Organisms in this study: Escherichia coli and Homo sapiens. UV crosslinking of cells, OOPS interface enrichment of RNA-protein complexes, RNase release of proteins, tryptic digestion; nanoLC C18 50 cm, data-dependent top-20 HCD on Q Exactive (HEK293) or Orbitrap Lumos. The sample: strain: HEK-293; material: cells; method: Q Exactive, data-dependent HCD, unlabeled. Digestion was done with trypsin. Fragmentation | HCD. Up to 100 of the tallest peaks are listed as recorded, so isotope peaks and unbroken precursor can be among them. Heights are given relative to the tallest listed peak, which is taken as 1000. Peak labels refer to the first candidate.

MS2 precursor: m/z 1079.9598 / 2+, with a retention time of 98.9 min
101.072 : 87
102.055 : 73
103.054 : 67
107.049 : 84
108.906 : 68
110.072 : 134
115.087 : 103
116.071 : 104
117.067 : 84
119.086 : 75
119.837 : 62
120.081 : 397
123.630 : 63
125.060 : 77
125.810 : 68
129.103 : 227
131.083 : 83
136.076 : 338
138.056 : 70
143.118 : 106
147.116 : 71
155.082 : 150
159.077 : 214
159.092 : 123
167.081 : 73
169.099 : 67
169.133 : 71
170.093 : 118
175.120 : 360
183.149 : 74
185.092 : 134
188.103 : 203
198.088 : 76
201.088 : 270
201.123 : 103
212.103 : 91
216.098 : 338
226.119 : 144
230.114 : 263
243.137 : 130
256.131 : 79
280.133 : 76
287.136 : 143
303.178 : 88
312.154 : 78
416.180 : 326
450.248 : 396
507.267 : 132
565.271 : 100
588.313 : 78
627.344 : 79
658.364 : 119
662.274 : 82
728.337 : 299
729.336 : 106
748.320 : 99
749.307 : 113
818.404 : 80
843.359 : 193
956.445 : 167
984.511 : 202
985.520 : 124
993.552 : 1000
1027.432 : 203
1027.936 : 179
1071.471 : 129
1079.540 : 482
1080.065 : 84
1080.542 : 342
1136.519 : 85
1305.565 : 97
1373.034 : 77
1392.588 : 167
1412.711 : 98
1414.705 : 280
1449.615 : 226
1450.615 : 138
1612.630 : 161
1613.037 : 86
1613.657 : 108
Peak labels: 175.120 = y1 +R, 303.178 = y2 +Q, 450.248 = y3 +F, 565.271 = y4 +D, 728.337 = y5 +Y, 843.359 = y6 +D, 956.445 = y7 +L, 1071.471 = y8 +D, 1305.565 = y10 +SF, 1392.588 = y11 +S, 1449.615 = y12 +G, 216.098 = b2 +(+57.02)-SA, 287.136 = b3 +A, 416.180 = b4 +E, 198.088 = b2-H2O, 749.307 = b7-H2O, 117.067 = a1, 188.103 = a2, 101.072 = Imm-Q, 102.055 = Imm-E, 120.081 = Imm-F, 136.076 = Imm-Y, 729.336 = y5 iso1, 1450.615 = y12 iso1
Peptide: (+57.02)-SAAEMYGSSFDLDYDFQR (0.65); SAAE(+57.02)MYGSSFDLDYDFQR (0.05)
Neutral mass: 2157.905 Da